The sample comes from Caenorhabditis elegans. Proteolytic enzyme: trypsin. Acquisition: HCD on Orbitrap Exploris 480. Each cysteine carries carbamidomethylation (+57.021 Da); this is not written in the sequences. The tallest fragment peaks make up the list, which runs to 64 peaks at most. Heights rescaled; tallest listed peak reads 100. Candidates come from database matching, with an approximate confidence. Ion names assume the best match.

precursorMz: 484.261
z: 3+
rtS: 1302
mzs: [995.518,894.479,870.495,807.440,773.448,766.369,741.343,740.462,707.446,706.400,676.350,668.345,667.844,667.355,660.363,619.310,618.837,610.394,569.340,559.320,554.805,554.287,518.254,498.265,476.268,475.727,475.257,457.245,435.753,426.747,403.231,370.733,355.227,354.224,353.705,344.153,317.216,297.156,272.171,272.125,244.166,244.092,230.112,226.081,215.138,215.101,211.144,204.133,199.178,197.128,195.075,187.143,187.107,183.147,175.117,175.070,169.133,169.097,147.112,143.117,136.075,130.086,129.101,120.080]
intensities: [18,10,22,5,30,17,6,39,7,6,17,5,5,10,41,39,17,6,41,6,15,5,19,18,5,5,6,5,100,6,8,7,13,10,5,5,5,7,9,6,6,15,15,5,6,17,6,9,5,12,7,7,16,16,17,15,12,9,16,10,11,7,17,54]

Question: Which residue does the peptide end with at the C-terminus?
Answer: That is arginine (R).

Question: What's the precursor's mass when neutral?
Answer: Taking the proton mass 1.00728 off the m/z and then multiplying by 3 gives 1449.761 Da.

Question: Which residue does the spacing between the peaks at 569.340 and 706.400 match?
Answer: Subtraction gives 137.060, which matches the residue mass of histidine (H) (137.059).

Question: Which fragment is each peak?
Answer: y1 +R 175.12; y5 569.34; y6 +H 706.40; y6^2 353.71; y7 +T 807.44; y8 +S 894.48; y9 +T 995.52; y9^2 498.27; y10^2 +I 554.81; y12^2 +GA 618.84; y13^2 +D 676.35; b2 +VD 215.10; b3 +G 272.13; y13-18^2 667.36; y13-17^2 667.84; a2 187.11; int(DGA) 244.09; y13-17^2+i 668.35

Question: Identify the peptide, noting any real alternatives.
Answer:
1. VDGAITSTHPSPIR, probability 99%

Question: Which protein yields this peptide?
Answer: Integrator complex subunit 7 (ints-7, G5EDW9), residues 788 to 801.

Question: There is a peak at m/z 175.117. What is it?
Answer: m/z 175.117, ion y1, the last residue (R), charge 1+.